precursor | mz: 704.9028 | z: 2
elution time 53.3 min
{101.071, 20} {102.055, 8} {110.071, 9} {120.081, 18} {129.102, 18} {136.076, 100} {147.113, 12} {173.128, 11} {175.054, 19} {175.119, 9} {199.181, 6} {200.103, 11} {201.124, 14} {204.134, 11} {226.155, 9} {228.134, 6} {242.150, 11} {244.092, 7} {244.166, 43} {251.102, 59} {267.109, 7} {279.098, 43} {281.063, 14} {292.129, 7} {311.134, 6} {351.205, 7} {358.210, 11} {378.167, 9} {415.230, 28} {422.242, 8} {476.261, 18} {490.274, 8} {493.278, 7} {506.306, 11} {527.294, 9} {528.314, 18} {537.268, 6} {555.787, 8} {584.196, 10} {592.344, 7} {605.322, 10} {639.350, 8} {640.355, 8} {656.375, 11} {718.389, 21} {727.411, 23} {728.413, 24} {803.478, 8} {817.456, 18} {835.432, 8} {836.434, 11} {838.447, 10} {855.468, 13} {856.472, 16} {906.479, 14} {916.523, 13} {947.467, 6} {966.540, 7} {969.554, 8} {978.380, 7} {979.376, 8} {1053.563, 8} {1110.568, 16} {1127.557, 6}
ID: IIEHVVPDFAIR 0.99
Mods: none
Formula: C66H105N17O17
Share of listed intensity explained: 16%
Bond coverage: 6 of 11
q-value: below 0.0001
Peak assignments:
{101.071, 20}[?] {102.055, 8}[immonium E] {110.071, 9}[immonium H] {120.081, 18}[immonium F] {129.102, 18}[?] {136.076, 100}[?] {147.113, 12}[?] {173.128, 11}[?] {175.054, 19}[?] {175.119, 9}[y(1)] {199.181, 6}[a(2)] {200.103, 11}[?] {201.124, 14}[?] {204.134, 11}[?] {226.155, 9}[?] {228.134, 6}[?] {242.150, 11}[?] {244.092, 7}[?] {244.166, 43}[?] {251.102, 59}[?] {267.109, 7}[?] {279.098, 43}[?] {281.063, 14}[?] {292.129, 7}[?] {311.134, 6}[?] {351.205, 7}[?] {358.210, 11}[?] {378.167, 9}[?] {415.230, 28}[?] {422.242, 8}[?] {476.261, 18}[?] {490.274, 8}[?] {493.278, 7}[b(4)] {506.306, 11}[y(4)] {527.294, 9}[y(9)++] {528.314, 18}[?] {537.268, 6}[?] {555.787, 8}[?] {584.196, 10}[?] {592.344, 7}[b(5)] {605.322, 10}[?] {639.350, 8}[y(11)-H2O++] {640.355, 8}[?] {656.375, 11}[?] {718.389, 21}[y(6)] {727.411, 23}[?] {728.413, 24}[?] {803.478, 8}[?] {817.456, 18}[y(7)] {835.432, 8}[?] {836.434, 11}[?] {838.447, 10}[?] {855.468, 13}[?] {856.472, 16}[?] {906.479, 14}[?] {916.523, 13}[y(8)] {947.467, 6}[?] {966.540, 7}[?] {969.554, 8}[?] {978.380, 7}[?] {979.376, 8}[?] {1053.563, 8}[?] {1110.568, 16}[?] {1127.557, 6}[?]
Another precursor seems to contribute: DYVQDNNEYLQAQIGNPK, charge 3, m/z 703.67; its peaks: 147.113 y(1); 244.166 y(2); 279.098 b(2); 358.210 y(3); 378.167 b(3); 415.230 y(4); 528.314 y(5); 656.375 y(6); 727.411 y(7); 855.468 y(8); 978.380 b(8)

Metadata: The sample under study is from Maribacter sp. MAR_2009_72. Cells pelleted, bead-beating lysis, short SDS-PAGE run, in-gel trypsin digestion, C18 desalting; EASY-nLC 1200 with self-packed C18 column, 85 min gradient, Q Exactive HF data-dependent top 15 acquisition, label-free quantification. The sample: strain: MAR_2009_72 (DSM 29384); material: cells; medium: HaHa_100V with 0.3 g/L casamino acids; treatment: galactose; dose: 2 g/L; time: harvest at OD600 0.25. The proteins underwent trypsin digestion. Instrument: Q Exactive HF (fragmentation by HCD).